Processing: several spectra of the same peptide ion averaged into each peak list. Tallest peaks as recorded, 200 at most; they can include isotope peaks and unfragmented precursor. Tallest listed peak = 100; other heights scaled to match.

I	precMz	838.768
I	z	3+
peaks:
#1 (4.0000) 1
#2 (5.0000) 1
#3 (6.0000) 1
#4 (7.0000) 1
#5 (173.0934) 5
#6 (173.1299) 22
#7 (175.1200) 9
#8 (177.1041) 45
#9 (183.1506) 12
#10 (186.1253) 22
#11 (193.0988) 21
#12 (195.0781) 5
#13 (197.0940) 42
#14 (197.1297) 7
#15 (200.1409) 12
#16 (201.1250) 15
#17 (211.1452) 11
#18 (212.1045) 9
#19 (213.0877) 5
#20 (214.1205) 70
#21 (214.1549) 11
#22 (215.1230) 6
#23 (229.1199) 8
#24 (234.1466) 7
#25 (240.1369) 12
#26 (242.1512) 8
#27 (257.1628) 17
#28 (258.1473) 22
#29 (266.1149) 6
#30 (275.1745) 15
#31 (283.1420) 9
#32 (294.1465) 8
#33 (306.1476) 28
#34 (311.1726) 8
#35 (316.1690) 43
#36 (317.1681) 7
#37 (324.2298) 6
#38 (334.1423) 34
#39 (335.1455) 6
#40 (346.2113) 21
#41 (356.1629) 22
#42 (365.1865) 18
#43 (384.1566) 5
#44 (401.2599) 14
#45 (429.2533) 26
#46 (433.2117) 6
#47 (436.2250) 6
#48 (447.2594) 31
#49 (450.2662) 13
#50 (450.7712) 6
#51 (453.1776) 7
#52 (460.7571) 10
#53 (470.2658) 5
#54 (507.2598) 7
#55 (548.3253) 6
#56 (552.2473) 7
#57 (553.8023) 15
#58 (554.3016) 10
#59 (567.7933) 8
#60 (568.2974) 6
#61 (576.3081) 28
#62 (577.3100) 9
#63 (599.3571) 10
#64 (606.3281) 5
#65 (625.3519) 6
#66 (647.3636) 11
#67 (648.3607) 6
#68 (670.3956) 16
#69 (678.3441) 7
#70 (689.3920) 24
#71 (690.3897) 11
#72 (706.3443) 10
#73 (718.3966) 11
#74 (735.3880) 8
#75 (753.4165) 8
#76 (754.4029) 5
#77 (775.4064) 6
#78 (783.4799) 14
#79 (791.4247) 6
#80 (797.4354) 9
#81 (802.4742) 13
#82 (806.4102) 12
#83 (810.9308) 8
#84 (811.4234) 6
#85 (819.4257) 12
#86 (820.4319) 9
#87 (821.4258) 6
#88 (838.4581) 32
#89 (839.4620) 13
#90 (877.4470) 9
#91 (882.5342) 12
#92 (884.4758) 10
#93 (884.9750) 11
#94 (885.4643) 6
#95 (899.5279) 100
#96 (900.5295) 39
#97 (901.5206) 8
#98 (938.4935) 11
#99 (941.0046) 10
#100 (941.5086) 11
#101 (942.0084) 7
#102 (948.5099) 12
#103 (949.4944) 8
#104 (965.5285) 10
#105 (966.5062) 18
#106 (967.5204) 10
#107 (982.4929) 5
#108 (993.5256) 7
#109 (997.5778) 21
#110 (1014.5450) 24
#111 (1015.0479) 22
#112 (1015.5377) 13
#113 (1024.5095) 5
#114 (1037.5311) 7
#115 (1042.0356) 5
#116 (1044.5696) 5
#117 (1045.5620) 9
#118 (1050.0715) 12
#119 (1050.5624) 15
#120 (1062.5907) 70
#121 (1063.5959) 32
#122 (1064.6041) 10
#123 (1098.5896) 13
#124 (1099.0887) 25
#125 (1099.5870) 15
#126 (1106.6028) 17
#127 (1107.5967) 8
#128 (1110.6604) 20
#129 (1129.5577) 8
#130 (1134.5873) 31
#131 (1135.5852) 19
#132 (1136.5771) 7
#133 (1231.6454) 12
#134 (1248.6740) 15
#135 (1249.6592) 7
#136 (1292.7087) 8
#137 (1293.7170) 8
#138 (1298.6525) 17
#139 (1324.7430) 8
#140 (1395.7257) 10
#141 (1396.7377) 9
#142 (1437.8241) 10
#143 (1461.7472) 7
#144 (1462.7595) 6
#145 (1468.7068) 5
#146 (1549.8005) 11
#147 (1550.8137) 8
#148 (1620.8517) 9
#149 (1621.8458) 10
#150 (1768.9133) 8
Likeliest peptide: VNPAFLFAAM(cam)FWYPLLETAQK
Estimated probability: 0.99
Modifications: carbamidomethylation on M10
Theoretical neutral mass: 2513.2817 Da
Matched intensity: 41%
Bonds covered: 13 of 20
Stretches of unproven order: V1-N2, A4-F5, L6-M10, Q20-K21
Fragment ions: a2 (186.1253), b2-NH3 (197.0940), b2 (214.1205), b2 13C (215.1230), y2-H2O (257.1628), y2-NH3 (258.1473), y2 (275.1745), int. NPA (283.1420), b3-NH3 (294.1465), b3 (311.1726), int. PAF (316.1690), int. PAF 13C (317.1681), int. PLL (324.2298), y3 (346.2113), b4-NH3 (365.1865), y4-H2O (429.2533), y4 (447.2594), y8++ (450.2662), y8++ 13C (450.7712), y5 (576.3081), y5 13C (577.3100), int. PLLETA (625.3519), int. PAFLFA (647.3636), int. PAFLFA 13C (648.3607), y6 (689.3920), y6 13C (690.3897), y18+++ (735.3880), y7 (802.4742), y8 (899.5279), y8 13C (900.5295), y8 13C2 (901.5206), y16++ (993.5256), y9-H2O (1044.5696), y9-NH3 (1045.5620), y9 (1062.5907), y9 13C (1063.5959), y9 13C2 (1064.6041), y10-NH3 (1231.6454), y10 (1248.6740), y10 13C (1249.6592), y11 (1395.7257), y11 13C (1396.7377)

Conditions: The sample was sourced from Escherichia coli. The fragmentation method was HCD.